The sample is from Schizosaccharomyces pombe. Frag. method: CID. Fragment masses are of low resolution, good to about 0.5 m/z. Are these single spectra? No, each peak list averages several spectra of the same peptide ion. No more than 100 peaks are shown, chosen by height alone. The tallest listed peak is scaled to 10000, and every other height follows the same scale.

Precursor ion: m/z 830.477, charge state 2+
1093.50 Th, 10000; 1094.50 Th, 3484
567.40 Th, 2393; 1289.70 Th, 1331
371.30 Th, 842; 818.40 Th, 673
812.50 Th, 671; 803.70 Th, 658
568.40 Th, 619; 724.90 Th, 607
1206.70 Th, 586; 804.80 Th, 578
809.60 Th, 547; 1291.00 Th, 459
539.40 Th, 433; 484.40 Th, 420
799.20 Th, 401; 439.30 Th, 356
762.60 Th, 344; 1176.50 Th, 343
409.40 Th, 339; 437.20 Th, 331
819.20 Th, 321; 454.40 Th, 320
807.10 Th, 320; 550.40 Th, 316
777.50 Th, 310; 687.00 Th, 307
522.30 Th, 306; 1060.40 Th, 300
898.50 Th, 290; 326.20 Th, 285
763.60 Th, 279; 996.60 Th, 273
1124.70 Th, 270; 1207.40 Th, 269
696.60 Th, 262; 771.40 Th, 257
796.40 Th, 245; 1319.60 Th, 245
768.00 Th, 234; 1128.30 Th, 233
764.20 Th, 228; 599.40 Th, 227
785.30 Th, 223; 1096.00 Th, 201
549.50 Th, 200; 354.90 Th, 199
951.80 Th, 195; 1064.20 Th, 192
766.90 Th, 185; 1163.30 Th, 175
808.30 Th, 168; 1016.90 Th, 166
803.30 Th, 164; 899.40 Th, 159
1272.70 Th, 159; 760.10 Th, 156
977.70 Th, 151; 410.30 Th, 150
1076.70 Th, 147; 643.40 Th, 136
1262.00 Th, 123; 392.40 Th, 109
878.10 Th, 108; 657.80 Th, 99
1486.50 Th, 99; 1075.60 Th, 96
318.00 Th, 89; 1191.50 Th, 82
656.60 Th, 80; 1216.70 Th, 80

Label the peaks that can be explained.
[(371.30, "y3"), (437.20, "b4-17"), (454.40, "b4"), (484.40, "y4"), (539.40, "a5"), (549.50, "b5-18"), (550.40, "b5-17"), (567.40, "b5"), (568.40, "b5+i"), (599.40, "y5"), (762.60, "y6"), (898.50, "b8"), (899.40, "b8+i"), (996.60, "y8"), (1093.50, "y9"), (1094.50, "y9+i"), (1176.50, "b10"), (1206.70, "y10"), (1289.70, "b11")]

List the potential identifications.
1. VLQLLPSFYDIPVR, probability 0.99

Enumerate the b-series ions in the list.
b4, b5, b8, b10 and b11.

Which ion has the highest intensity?
That's y9 at m/z 1093.50, in other words the last 9 residues (PSFYDIPVR), charge 1+.

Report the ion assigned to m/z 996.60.
mz=996.60; ion=y8; description=the last 8 residues (SFYDIPVR), charge 1+

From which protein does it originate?
Uncharacterized membrane protein C24H6.13 (SPAC24H6.13, Q09766), residues 789 to 802.